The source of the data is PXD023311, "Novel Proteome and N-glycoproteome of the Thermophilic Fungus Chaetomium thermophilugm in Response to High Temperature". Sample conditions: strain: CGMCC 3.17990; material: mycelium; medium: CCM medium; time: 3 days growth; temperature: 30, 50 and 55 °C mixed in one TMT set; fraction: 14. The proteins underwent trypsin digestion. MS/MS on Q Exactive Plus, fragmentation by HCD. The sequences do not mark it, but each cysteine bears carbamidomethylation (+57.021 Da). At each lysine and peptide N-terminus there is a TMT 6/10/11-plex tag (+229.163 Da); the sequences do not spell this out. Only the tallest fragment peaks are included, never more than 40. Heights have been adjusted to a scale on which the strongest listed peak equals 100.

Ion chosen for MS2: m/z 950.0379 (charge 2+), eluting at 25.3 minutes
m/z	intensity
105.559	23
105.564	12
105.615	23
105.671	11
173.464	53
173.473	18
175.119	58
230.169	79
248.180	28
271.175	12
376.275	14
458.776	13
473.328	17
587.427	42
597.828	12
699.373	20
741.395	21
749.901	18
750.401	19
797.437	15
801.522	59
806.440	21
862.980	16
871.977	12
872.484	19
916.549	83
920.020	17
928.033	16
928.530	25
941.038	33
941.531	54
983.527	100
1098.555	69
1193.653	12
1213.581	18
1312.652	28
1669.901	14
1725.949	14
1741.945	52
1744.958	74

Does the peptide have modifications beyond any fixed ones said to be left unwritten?
No modifications to list.

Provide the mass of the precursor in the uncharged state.
Using (m/z − 1.00728) × 2, the mass is 1898.061 Da.

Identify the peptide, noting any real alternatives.
1) KVDDYNFGTLLR (prob. 0.99)

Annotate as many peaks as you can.
175.119 = y1 | 230.169 = intact tag | 271.175 = y2-NH3 | 587.427 = b1 | 699.373 = b8++ | 749.901 = b9++ | 750.401 = b9++ 13C | 797.437 = b10-H2O++ | 801.522 = b3 | 806.440 = b10++ | 862.980 = b11++ | 916.549 = b4 | 941.038 = prec-H2O++ | 941.531 = prec-NH3++ | 983.527 = y8 | 1098.555 = y9 | 1193.653 = b6 | 1213.581 = y10 | 1312.652 = y11